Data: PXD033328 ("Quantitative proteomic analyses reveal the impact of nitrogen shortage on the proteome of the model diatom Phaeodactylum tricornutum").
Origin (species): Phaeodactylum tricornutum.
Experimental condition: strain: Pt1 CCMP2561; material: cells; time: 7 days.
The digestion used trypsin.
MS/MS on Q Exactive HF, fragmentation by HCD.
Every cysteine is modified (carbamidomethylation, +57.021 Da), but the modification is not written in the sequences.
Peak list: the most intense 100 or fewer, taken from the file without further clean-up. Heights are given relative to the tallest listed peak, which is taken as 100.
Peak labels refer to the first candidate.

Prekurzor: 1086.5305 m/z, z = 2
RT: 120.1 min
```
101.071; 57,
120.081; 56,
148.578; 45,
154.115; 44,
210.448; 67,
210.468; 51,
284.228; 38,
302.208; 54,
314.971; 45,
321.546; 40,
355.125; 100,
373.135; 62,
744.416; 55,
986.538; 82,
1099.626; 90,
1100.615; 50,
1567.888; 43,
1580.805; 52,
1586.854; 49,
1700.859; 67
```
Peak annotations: 744.416 is y6, 986.538 is y8 +EL, 1099.626 is y9 +L, 1700.859 is y14, 373.135 is b3 +EDQ, 355.125 is b3-H2O, 101.071 is imm Q
Sequence: EDQVDDEELLELVELEVR, probability 90%
Mods: none; Calculated mass: 2171.0481 Da; Explained intensity: 45%; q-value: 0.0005; From protein: Elongation factor Tu, chloroplastic (tufA, A0T0K6); Residues: 138-155; Protein's organism: Phaeodactylum tricornutum; Stretches of unproven order: E1-Q3, D5-L9, E11-L12, V13-R18